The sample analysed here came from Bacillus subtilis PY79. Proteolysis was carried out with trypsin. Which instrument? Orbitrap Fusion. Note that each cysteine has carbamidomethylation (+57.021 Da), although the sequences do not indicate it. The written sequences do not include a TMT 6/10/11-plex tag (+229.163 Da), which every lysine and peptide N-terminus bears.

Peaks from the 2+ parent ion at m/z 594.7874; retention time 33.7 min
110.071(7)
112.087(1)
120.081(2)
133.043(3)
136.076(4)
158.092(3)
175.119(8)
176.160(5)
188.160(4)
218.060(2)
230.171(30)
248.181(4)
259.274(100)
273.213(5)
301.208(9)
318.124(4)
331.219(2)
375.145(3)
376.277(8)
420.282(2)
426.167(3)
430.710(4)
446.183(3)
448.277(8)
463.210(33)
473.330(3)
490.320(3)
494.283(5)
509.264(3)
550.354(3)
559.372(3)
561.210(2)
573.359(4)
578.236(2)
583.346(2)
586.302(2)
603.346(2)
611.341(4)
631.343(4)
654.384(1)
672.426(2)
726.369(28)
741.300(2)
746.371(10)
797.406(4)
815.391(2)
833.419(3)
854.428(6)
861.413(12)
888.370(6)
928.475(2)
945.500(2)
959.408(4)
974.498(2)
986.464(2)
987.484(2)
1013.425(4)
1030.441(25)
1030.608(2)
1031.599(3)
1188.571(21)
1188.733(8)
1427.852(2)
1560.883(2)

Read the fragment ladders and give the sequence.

Precursor (2+) at m/z 594.7874: neutral mass 1187.560 Da.

We read the y series from the C-terminus, starting from water plus a proton (19.018):
y1 175.119: +156.101 = R
y(n) 463.210: +288.091 = a gap that may be C(+57.02) + Q (this step gives no order)
y(n) 578.236: +115.026 = D
y(n) 741.300: +163.064 = Y
y(n) 888.370: +147.070 = F
The last y ion falls 300.20 short of MH+, which corresponds to A with the terminal +229.16

Reading from the N-terminal end, the b series starts at a proton (1.007):
b1 301.208: +300.201 = A with the terminal +229.16
b2 448.277: +147.069 = F
b3 611.341: +163.064 = Y
b4 726.369: +115.028 = D
b5 797.406: +71.037 = A
b6 854.428: +57.022 = G
Delta mass, final b ion to full peptide (MH+ minus water): 316.13 = a gap that may be C(+57.02) + R (this step gives no order)

Between the cleavages of b 854.428 and y 175.119, by the precursor mass: 160.03 = C(+57.02)

Peptide: AFYDAGCR | calculated mass: 1187.560 Da.

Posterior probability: 0.99
Peaks accounted for:
175.119: y1
463.210: y4
578.236: y5
741.300: y6
888.370: y7
301.208: b1
448.277: b2
611.341: b3
726.369: b4
797.406: b5
854.428: b6
158.092: y1-NH3
318.124: y2-NH3
375.145: y3-NH3
446.183: y4-NH3
561.210: y5-NH3
273.213: a1
420.282: a2
583.346: a3
1188.571: parent
426.167: int. FYD
112.087: imm(R-NH3)
120.081: imm(F)
133.043: imm(C(cam))
136.076: imm(Y)
230.171: tag ion